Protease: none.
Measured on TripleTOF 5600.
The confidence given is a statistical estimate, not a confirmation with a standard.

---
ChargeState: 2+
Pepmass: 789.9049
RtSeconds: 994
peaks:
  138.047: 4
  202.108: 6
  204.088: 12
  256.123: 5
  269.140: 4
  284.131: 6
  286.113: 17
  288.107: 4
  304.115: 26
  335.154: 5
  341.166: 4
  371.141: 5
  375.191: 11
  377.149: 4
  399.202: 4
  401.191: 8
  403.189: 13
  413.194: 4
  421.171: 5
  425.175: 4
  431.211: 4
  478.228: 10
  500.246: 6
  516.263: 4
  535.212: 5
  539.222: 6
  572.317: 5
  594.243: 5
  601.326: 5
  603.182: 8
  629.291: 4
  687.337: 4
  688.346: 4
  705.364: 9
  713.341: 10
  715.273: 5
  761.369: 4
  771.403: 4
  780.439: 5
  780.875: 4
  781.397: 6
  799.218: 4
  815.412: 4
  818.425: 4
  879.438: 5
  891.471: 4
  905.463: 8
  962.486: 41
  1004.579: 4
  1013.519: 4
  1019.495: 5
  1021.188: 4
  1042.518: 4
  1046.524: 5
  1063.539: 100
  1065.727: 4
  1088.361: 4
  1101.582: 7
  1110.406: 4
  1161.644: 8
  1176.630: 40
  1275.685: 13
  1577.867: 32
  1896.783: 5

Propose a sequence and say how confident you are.
TSDVITGSIQVSSRE
Posterior probability: 0.99
Alternatives: -

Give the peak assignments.
478.228 [y4], 705.364 [y6], 818.425 [y7], 905.463 [y8], 962.486 [y9], 1063.539 [y10], 1176.630 [y11], 1275.685 [y12], 304.115 [b3], 403.189 [b4], 516.263 [b5], 761.369 [b8], 1101.582 [b11], 687.337 [y6-H2O], 1046.524 [y10-NH3], 375.191 [a4], 781.397 [precursor-NH3²⁺]

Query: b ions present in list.
b3, b4, b5, b8 and b11.

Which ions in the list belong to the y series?
y4, y6, y7, y8, y9, y10, y11 and y12.

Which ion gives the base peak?
The peak at m/z 1063.539 belongs to y10, i.e. the last 10 residues (TGSIQVSSRE), charge 1+.

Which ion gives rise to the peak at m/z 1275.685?
The m/z 1275.685 peak is y12, meaning the last 12 residues (VITGSIQVSSRE), charge 1+.